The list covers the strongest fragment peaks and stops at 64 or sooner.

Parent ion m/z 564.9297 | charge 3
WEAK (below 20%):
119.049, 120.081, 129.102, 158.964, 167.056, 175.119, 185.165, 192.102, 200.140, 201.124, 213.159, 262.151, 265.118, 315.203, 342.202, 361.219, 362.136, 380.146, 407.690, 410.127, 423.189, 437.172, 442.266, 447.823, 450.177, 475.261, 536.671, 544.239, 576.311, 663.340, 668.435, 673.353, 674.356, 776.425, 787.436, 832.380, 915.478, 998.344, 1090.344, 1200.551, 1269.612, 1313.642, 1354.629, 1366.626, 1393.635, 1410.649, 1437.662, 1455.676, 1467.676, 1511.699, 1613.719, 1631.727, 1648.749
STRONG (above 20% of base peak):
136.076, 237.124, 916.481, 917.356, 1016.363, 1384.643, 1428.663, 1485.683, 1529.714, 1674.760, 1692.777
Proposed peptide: YTDLIASDISTNVSR, carrying a calcium ion in place of two protons (+37.947 Da) at an undetermined site
Match confidence: 90%
Taxon: Nitrososphaera viennensis
Labelled peaks: 175.12 -> y1 | 262.15 -> y2 | 361.22 -> y3 | 475.26 -> y4 | 576.31 -> y5 | 663.34 -> y6 | 776.43 -> y7 | 544.24 -> y10^2 | 1200.55 -> y11 | 1313.64 -> y12 | 1428.66 -> y13 | 1529.71 -> y14 | 265.12 -> b2 | 380.15 -> b3 | 917.36 -> b8 | 1410.65 -> y13-H2O | 1511.70 -> y14-H2O | 362.14 -> b3-H2O | 237.12 -> a2 | 1692.78 -> precursor | 201.12 -> internal IS | 342.20 -> internal DLI | 136.08 -> immonium Y

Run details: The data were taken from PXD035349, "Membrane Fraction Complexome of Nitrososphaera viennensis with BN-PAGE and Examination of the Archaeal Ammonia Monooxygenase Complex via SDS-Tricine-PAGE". Sample: Nitrososphaera viennensis EN76. The sample: strain: EN76; material: membrane fraction; medium: freshwater medium with ammonium chloride and pyruvate; setting: continuous bioreactor culture; extract: n-dodecyl-beta-D-maltoside solubilised membrane proteins, gel bands. The sample was digested using trypsin. Instrument for these spectra: Q Exactive HF. Where isotope peaks gave a fragment's charge, it was converted to its singly charged m/z.